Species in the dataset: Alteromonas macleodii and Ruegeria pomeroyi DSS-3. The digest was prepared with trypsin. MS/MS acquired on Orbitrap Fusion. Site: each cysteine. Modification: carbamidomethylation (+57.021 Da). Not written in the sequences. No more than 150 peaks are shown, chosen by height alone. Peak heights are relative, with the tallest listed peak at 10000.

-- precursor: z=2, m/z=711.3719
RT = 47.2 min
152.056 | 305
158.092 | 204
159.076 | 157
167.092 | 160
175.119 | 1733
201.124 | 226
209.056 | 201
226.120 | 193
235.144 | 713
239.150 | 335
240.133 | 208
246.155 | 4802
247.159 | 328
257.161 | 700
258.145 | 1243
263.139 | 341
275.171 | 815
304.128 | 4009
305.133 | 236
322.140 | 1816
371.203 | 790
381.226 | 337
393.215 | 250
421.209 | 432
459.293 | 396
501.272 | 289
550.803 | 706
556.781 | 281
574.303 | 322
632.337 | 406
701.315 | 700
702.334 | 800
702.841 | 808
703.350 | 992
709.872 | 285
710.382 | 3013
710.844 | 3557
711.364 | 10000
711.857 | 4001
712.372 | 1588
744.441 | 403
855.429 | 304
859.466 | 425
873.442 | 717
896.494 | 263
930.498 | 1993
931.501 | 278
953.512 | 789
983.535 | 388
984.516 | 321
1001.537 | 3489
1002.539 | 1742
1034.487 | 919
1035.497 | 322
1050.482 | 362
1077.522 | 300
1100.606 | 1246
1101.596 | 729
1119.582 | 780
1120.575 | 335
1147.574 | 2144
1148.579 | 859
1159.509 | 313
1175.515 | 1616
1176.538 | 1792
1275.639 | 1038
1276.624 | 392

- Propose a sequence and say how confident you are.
  GTYVAADREALQK
Chance of being right: 99%

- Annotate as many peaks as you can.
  {"159.076": "b2", "235.144": "int YV-CO", "257.161": "y2-H2O", "258.145": "y2-NH3", "263.139": "int YV", "275.171": "y2", "304.128": "b3-H2O", "305.133": "b3-H2O+i", "322.140": "b3", "393.215": "a4", "421.209": "b4", "459.293": "y4", "501.272": "y9^2", "550.803": "y10^2", "632.337": "y11^2", "744.441": "y6", "859.466": "y7", "930.498": "y8", "931.501": "y8+i", "983.535": "y9-H2O", "984.516": "y9-NH3", "1001.537": "y9", "1002.539": "y9+i", "1034.487": "b10", "1035.497": "b10+i", "1100.606": "y10", "1119.582": "a11", "1147.574": "b11", "1148.579": "b11+i", "1275.639": "b12"}

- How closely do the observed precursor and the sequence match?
  Since the calculated m/z is 711.3728, the error works out to -1.3 ppm.